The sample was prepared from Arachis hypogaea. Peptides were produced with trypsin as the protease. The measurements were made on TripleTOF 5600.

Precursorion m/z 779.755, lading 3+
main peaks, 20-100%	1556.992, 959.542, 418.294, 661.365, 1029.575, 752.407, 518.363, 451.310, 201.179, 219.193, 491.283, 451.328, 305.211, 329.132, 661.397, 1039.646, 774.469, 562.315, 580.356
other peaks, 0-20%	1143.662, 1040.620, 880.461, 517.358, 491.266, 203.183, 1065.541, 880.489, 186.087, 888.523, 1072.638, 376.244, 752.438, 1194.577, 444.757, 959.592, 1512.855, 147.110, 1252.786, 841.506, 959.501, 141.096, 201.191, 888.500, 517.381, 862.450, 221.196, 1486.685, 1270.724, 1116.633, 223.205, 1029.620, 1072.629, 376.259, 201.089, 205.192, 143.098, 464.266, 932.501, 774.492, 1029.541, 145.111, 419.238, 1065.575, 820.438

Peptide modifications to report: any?
Yes, as follows: an iTRAQ 8-plex tag on the N-terminus, deamidation on N2 and an iTRAQ 8-plex tag on K17.

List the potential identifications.
[+304.2054]-AN[+0.9840]AVLNALAEGQQGDEK[+304.2054]
Certainty: 99%

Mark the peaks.
tag ion at 305.211, b1 at 376.244, y1 at 451.310, b2 at 491.283, b3 at 562.315, y2 at 580.356, y4 at 752.407, b5 at 774.469, y5-H2O at 862.450, y5 at 880.461, b6 at 888.500, b7 at 959.542, y7 at 1065.541, b8 at 1072.629, b9 at 1143.662, y8 at 1194.577

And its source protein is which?
Probable 6-phosphogluconolactonase (Ahy_A08g037935, A0A445BSF3), residues 279 to 295.